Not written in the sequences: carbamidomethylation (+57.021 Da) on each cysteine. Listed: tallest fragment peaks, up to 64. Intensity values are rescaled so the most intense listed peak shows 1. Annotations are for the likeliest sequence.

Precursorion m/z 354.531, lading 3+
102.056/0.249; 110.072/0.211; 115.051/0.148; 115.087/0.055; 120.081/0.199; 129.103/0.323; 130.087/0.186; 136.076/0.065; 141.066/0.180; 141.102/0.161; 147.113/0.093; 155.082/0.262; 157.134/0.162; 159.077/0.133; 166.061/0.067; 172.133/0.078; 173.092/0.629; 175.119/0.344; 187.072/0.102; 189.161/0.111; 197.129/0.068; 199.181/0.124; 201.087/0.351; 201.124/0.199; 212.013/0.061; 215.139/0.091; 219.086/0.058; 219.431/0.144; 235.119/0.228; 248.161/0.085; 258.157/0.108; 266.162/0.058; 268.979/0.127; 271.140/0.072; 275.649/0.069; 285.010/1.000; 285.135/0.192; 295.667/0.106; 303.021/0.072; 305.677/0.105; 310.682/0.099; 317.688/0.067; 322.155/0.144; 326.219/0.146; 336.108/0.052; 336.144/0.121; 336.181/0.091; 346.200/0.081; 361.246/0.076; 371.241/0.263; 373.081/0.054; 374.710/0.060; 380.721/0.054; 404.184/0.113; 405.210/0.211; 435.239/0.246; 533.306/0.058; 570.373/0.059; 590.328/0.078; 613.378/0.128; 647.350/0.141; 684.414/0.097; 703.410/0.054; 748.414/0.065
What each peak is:
175.119  y1 +R
322.155  y2 +M(ox)
435.239  y3 +I
748.414  y5 +AK(gg)
374.710  y5++
201.087  b2 +AE
258.157  y2-CH4SO
371.241  y3-CH4SO
613.378  y4-CH4SO
684.414  y5-CH4SO
173.092  a2
102.056  imm. E
Proposed sequence: AELAK(gg)IM(ox)R [98%]
PTMs: a diglycine remnant of ubiquitin on K5 and oxidation on M7; Elemental formula: C44H80N14O14S; Intensity explained: 28%

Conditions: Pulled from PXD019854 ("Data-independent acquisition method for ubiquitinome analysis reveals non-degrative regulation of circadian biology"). Sample source (organism): Homo sapiens. Peptides were generated by digestion with trypsin. MS instrument: Q Exactive | fragmentation: HCD.